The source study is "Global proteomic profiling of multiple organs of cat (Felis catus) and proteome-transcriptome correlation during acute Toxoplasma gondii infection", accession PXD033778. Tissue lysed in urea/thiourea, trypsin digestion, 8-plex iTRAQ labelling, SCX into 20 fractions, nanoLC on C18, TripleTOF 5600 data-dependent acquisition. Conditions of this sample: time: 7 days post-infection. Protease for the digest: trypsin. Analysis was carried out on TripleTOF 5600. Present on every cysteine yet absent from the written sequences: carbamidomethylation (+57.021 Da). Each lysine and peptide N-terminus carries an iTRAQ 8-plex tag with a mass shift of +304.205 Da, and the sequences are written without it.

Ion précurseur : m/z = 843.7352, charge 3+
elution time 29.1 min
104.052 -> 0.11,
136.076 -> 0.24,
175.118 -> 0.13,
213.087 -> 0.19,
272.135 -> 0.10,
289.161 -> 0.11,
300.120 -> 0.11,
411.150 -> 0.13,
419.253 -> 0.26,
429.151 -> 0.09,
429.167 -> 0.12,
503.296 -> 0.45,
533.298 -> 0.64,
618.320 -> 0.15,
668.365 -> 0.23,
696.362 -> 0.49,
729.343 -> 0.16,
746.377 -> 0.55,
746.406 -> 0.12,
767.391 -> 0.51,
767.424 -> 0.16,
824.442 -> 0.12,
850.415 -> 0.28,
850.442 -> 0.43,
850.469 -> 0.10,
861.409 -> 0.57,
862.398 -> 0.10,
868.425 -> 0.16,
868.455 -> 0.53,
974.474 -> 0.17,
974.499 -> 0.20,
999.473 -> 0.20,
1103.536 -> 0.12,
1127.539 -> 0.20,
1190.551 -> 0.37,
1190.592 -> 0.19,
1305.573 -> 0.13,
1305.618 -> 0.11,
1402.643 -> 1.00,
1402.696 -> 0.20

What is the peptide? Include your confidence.
NNYATMQPDSEIDQDTINR (almost certain)

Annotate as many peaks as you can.
ion	m/z
imm. M	104.052
imm. Y	136.076
y1	175.118
internal PD	213.087
y2-NH3	272.135
y2	289.161
internal PDS	300.120
b1	419.253
y4	503.296
b2	533.298
y5	618.320
a3	668.365
b3	696.362
y6-NH3	729.343
y6	746.377
b4	767.391
b5-H2O	850.442
y7	861.409
b5	868.455
y8	974.499
b6	999.473
y9	1103.536
b7	1127.539
y10	1190.551
y11	1305.573
y12	1402.643

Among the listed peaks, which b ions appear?
b1, b2, b3, b4, b5, b6 and b7.

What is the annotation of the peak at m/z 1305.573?
m/z 1305.573 is assigned as y11, that is, the last 11 residues (DSEIDQDTINR), charge 1+.